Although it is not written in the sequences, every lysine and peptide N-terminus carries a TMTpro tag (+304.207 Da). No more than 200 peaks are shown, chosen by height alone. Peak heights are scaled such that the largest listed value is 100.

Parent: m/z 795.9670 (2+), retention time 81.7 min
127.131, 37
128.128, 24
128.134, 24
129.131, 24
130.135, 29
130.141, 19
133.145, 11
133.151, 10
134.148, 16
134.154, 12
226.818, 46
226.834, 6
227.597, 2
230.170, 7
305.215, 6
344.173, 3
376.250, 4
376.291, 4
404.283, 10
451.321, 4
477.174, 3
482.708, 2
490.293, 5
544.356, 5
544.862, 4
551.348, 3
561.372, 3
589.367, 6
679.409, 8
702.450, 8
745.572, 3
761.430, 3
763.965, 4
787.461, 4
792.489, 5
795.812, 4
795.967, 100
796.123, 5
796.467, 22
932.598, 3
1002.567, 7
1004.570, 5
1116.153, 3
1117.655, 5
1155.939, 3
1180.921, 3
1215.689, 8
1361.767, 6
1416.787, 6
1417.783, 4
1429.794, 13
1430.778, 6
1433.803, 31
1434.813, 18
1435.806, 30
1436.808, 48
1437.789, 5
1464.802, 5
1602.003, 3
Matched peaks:
127.131  reporter
128.128  reporter
128.134  reporter
129.131  reporter
130.135  reporter
130.141  reporter
133.145  reporter
133.151  reporter
134.148  reporter
134.154  reporter
305.215  tag ion
344.173  y2-17
376.250  b1
490.293  b2
561.372  a3
589.367  b3
702.450  b4
761.430  y6
787.461  precursor-17(2+)
795.967  precursor(2+)
796.467  precursor(2+) isotope
1002.567  y8
1004.570  b7
1117.655  b8
1215.689  y10
Possible identities:
1. ANVLQSSILWR (confidence 0.99)
Formula: C66[13C]7H120N18[15N]2O19 | Precursor error: -1.2 ppm | Share of listed intensity explained: 56% | Bonds covered: 7 of 10 | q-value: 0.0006 | Neutral mass: 1589.919 Da | Stretches of unproven order: L9-R11

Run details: The proteins had been digested by trypsin. The peptides were measured on Orbitrap Fusion Lumos.